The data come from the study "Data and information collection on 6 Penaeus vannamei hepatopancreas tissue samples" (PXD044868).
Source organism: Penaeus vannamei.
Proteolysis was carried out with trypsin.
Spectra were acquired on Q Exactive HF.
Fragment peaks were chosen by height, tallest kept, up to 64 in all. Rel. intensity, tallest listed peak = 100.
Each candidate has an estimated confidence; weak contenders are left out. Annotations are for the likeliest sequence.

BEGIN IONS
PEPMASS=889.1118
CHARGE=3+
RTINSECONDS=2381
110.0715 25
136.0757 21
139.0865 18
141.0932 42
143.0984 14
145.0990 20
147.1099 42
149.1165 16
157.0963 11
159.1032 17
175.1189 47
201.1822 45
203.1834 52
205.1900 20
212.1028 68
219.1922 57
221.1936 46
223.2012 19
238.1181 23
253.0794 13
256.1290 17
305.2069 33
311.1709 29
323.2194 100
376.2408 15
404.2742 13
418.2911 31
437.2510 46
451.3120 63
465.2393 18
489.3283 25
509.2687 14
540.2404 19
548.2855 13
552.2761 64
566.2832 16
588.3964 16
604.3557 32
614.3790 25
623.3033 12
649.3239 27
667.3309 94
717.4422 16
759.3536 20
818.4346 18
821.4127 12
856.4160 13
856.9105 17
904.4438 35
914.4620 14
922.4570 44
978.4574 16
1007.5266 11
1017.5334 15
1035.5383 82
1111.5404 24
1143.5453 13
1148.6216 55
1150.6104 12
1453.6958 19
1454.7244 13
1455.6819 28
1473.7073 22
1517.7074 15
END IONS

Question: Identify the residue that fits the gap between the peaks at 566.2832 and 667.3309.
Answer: Here the gap is 101.0477, a match for threonine (T) with its residue mass of 101.0477.

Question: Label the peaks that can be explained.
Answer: 451.3120 y1 +K[+304.2054], 614.3790 y2 +Y, 818.4346 y4 +GM[+15.9949], 978.4574 y5 +C[+57.0215], 1517.7074 y10, 759.3536 y10++, 465.2393 b1 +[+304.2054]-C[+57.0215], 566.2832 b2 +T, 667.3309 b3 +T, 821.4127 b5 +PG, 922.4570 b6 +T, 1035.5383 b7 +L, 1148.6216 b8 +I, 1453.6958 y10-CH4SO, 914.4620 y13-NH3++, 548.2855 b2-H2O, 649.3239 b3-H2O, 904.4438 b6-H2O, 1017.5334 b7-H2O, 437.2510 a1, 238.1181 int. TPG-H2O, 256.1290 int. TPG, 311.1709 int. PNV, 540.2404 int. PNVND, 136.0757 Imm-Y

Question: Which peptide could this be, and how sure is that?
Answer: {"[+304.2054]-C[+57.0215]TTPGTLIPNVNDC[+57.0215]GM[+15.9949]YK[+304.2054]": "99%"}